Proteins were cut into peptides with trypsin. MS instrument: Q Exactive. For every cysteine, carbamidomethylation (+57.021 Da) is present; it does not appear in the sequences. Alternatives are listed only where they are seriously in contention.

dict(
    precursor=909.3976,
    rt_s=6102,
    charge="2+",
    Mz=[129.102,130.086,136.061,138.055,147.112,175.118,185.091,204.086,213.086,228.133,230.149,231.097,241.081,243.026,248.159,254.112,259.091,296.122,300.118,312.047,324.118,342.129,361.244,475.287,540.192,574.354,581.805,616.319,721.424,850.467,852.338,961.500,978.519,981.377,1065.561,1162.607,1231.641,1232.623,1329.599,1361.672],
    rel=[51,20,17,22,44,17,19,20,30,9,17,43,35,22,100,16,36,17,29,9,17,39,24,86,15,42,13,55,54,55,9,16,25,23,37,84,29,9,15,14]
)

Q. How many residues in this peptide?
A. Residue count: 15.

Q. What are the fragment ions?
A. 147.112 y(1) +K, 248.159 y(2) +T, 361.244 y(3) +I, 475.287 y(4) +N, 574.354 y(5) +V, 721.424 y(6) +F, 850.467 y(7) +E, 978.519 y(8) +Q, 1065.561 y(9) +S, 1162.607 y(10) +P, 581.805 y(10)²⁺, 1329.599 y(11) +S[Phospho], 259.091 b(2) +EE, 129.102 y(1)-H2O, 130.086 y(1)-NH3, 230.149 y(2)-H2O, 961.500 y(8)-NH3, 1231.641 y(11)-H3PO4, 616.319 y(11)-H3PO4²⁺, 241.081 b(2)-H2O, 342.129 b(3)-H2O, 231.097 a(2), 185.091 internal PS, 228.133 internal NI

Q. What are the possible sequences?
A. EETES[Phospho]PSQEFVNITK 99%